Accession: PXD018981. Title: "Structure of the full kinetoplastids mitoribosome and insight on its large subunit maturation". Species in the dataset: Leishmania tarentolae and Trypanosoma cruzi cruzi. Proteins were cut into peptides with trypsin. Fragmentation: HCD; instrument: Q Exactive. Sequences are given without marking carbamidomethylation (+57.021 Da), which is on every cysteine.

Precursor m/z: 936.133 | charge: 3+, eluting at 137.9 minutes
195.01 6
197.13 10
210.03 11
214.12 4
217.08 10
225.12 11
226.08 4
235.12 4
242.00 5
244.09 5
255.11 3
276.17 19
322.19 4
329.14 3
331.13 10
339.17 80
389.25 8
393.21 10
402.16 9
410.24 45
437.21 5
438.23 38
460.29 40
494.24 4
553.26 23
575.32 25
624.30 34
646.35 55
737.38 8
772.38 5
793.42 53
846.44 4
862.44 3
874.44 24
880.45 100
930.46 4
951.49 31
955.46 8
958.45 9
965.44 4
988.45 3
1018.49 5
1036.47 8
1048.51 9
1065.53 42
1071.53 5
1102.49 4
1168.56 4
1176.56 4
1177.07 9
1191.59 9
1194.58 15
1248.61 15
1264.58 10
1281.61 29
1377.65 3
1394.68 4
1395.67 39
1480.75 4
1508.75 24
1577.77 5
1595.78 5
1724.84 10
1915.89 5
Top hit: QLNVDAIHPGYGFLSENASFADAITR (prob. 99%)
Modifications: none
Elemental formula: C125H188N34O40
Theoretical neutral mass: 2805.3722 Da
Cleavages seen: 13 of 25
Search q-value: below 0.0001
Protein match: Methylcrotonoyl-coa carboxylase biotinylated subunitprotein-like protein (LtaPh_3136200, A0A640KPA4)
Residues: 128-153
Taxon: Leishmania tarentolae
Stretches of unproven order: Q1-V4, D5-F13, T25-R26
Peak identities:
195.01 6 n/a
197.13 10 n/a
210.03 11 n/a
214.12 4 int(NV)
217.08 10 int(SE)
225.12 11 b2-NH3
226.08 4 int(EN-H2O)
235.12 4 int(HP)
242.00 5 n/a
244.09 5 int(EN)
255.11 3 n/a
276.17 19 y2
322.19 4 int(AIH)
329.14 3 int(NVD)
331.13 10 int(SEN)
339.17 80 b3-NH3
389.25 8 y3
393.21 10 n/a
402.16 9 int(SENA)
410.24 45 n/a
437.21 5 int(DAIH)
438.23 38 b4-NH3
460.29 40 y4
494.24 4 n/a
553.26 23 b5-NH3
575.32 25 y5
624.30 34 b6-NH3
646.35 55 y6
737.38 8 b7-NH3
772.38 5 n/a
793.42 53 y7
846.44 4 n/a
862.44 3 y8-H2O
874.44 24 b8-NH3
880.45 100 y8
930.46 4 parent-NH3+++
951.49 31 y9
955.46 8 b18-NH3++
958.45 9 n/a
965.44 4 n/a
988.45 3 n/a
1018.49 5 y19-NH3++
1036.47 8 n/a
1048.51 9 y10-NH3
1065.53 42 y10
1071.53 5 n/a
1102.49 4 n/a
1168.56 4 n/a
1176.56 4 y22++
1177.07 9 y22++ isotope
1191.59 9 b11-NH3
1194.58 15 y11
1248.61 15 b12-NH3
1264.58 10 y12-NH3
1281.61 29 y12
1377.65 3 y13-NH3
1394.68 4 y13
1395.67 39 b13-NH3
1480.75 4 n/a
1508.75 24 b14-NH3
1577.77 5 n/a
1595.78 5 b15-NH3
1724.84 10 b16-NH3
1915.89 5 n/a